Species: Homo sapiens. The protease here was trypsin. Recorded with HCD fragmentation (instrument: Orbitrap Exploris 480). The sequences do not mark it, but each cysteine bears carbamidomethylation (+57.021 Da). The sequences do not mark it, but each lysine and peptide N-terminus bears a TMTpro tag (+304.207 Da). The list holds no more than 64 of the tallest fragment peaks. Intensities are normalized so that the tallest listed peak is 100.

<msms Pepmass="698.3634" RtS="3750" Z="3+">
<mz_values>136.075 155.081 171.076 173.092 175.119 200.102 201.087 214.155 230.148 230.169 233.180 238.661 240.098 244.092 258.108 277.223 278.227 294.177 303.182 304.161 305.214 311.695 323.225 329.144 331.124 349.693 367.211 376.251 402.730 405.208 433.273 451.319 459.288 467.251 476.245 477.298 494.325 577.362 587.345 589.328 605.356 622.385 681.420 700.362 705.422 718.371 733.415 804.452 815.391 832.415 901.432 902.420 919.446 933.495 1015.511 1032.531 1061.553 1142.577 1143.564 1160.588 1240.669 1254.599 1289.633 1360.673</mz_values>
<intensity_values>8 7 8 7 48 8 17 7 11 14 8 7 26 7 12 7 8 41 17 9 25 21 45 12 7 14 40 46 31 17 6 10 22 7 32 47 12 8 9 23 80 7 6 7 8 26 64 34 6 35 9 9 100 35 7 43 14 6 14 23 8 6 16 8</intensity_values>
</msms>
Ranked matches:
  ATQQAEQLSNELATER, near certain, 99%
Modifications: only the fixed ones
Theoretical neutral mass: 2092.0721 Da
Explained intensity: 73%
Bonds covered: 15 of 15
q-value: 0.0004
Organism: Homo sapiens
Residues the ladder does not order: none
Fragment assignments: y1 (175.119), y2 (304.161), y3 (405.208), y4 (476.245), y5 (589.328), y6 (718.371), y7 (832.415), y8 (919.446), y9 (1032.531), y10 (1160.588), y11 (1289.633), y12 (1360.673), b1 (376.251), b2 (477.298), b3 (605.356), b4 (733.415), b5 (804.452), b6 (933.495), b7 (1061.553), y6-H2O (700.362), y7-NH3 (815.391), y8-H2O (901.432), y8-NH3 (902.420), y9-NH3 (1015.511), y10-H2O (1142.577), y10-NH3 (1143.564), b2-H2O (459.288), b3-H2O (587.345), a3 (577.362), a4 (705.422), internal AT-H2O (155.081), internal AT (173.092), internal QA (200.102), internal AE (201.087), internal EQ-H2O (240.098), internal NE (244.092), internal EQ (258.108), internal QAE (329.144), internal SNE (331.124), intact tag (305.214)